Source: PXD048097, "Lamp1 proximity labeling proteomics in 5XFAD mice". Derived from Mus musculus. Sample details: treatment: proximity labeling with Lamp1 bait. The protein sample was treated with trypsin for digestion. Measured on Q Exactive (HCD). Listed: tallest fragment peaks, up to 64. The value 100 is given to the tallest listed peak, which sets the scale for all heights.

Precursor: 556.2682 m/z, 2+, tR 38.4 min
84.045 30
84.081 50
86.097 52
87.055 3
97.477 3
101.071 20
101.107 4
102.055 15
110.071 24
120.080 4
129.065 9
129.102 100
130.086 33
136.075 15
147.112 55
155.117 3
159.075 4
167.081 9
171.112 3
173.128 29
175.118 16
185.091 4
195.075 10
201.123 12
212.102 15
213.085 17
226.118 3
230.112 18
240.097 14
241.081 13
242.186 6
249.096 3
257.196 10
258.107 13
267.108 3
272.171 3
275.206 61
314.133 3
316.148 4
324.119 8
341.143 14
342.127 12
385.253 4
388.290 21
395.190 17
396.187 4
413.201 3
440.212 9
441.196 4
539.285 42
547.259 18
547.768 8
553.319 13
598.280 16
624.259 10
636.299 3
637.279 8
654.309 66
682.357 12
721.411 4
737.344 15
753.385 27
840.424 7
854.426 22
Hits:
1) QETVDC(triox)LKK, 0.90
Modifications: trioxidation on C6
Elemental formula: C44H78N12O19S
Theoretical neutral mass: 1110.5227 Da
Precursor mass error: -0.8 ppm
Cleavages seen: 7 of 8
Observed mass: 1110.522 Da
Order not fixed by the main ion series: Q1-E2
Fragment assignments:
84.045 30 immonium E-H2O
84.081 50 immonium K-NH3
86.097 52 immonium L/I
87.055 3 unknown
97.477 3 unknown
101.071 20 a1+
101.107 4 immonium K
102.055 15 immonium E
110.071 24 unknown
120.080 4 unknown
129.065 9 unknown
129.102 100 y1-H2O+
130.086 33 y1-NH3+
136.075 15 unknown
147.112 55 y1+
155.117 3 unknown
159.075 4 unknown
167.081 9 unknown
171.112 3 unknown
173.128 29 internal TV-CO
175.118 16 unknown
185.091 4 unknown
195.075 10 unknown
201.123 12 internal TV
212.102 15 unknown
213.085 17 unknown
226.118 3 unknown
230.112 18 a2+
240.097 14 b2-H2O+
241.081 13 b2-NH3+
242.186 6 internal LK
249.096 3 unknown
257.196 10 y2-H2O+
258.107 13 b2+
267.108 3 unknown
272.171 3 unknown
275.206 61 y2+
314.133 3 unknown
316.148 4 internal TVD
324.119 8 unknown
341.143 14 b3-H2O+
342.127 12 b3-NH3+
385.253 4 unknown
388.290 21 y3+
395.190 17 unknown
396.187 4 unknown
413.201 3 unknown
440.212 9 b4-H2O+
441.196 4 b4-NH3+
539.285 42 y4+
547.259 18 precursor-H2O++
547.768 8 unknown
553.319 13 unknown
598.280 16 unknown
624.259 10 unknown
636.299 3 y5-H2O+
637.279 8 y5-NH3+
654.309 66 y5+
682.357 12 unknown
721.411 4 unknown
737.344 15 unknown
753.385 27 y6+
840.424 7 unknown
854.426 22 y7+